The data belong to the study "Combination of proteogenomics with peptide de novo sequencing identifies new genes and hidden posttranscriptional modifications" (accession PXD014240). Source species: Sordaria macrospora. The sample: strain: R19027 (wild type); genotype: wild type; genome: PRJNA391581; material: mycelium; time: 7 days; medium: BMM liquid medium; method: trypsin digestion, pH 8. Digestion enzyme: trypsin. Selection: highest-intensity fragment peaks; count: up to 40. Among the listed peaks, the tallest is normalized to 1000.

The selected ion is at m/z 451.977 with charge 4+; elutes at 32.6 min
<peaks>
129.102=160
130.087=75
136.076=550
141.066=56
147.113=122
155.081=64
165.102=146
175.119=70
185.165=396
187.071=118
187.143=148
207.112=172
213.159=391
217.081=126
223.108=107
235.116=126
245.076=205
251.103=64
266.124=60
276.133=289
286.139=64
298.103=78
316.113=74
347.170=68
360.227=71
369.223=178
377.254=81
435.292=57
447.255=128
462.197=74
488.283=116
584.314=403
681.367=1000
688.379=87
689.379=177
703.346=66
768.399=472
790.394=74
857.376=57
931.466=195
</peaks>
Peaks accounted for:
- 147.11: y1
- 447.26: y4
- 584.31: y5
- 681.37: y6
- 768.40: y7
- 931.47: y8
- 213.16: b2
- 360.23: b3
- 488.28: b4
- 129.10: y1-H2O
- 130.09: y1-NH3
- 185.17: a2
- 187.07: internal AD
- 217.08: internal DE-CO
- 223.11: internal YS-CO
- 245.08: internal DE
- 251.10: internal YS
- 266.12: internal HQ
- 276.13: internal FQ
- 298.10: internal ADE-H2O
- 316.11: internal ADE
- 347.17: internal FQA
- 462.20: internal FQAD
- 136.08: immonium Y
Potential peptides:
- IVFQADEAYSPHQTAK [0.99]
Mods: none; Calculated monoisotopic mass: 1803.8792 Da; Intensity explained: 77%; Bond coverage: 9 of 15